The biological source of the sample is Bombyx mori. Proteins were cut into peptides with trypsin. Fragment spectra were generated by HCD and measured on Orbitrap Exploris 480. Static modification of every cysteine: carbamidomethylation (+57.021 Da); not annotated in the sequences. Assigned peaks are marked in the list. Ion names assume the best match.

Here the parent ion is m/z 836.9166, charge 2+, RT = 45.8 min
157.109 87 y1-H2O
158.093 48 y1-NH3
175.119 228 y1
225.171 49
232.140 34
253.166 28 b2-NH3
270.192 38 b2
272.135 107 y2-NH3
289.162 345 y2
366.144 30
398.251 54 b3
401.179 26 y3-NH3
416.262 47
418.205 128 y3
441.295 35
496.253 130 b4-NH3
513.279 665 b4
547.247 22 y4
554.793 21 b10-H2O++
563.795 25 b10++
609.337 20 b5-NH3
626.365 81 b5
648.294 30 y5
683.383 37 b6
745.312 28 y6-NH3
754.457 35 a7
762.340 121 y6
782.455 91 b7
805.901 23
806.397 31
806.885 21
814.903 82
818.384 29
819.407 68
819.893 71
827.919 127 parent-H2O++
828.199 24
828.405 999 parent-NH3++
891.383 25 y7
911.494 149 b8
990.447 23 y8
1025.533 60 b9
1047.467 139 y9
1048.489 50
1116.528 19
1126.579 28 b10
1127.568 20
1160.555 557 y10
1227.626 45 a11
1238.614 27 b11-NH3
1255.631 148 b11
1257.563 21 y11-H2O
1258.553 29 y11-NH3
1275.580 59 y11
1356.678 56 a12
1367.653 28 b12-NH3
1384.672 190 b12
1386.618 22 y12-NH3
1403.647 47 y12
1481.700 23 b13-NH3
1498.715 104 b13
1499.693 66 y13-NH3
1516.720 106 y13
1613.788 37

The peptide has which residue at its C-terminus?
R (arginine).

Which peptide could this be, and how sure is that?
- RLQDIGVENTEENR (99%)

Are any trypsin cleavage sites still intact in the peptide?
1: after R1.

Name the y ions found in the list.
y1, y2, y3, y4, y5, y6, y7, y8, y9, y10, y11, y12 and y13.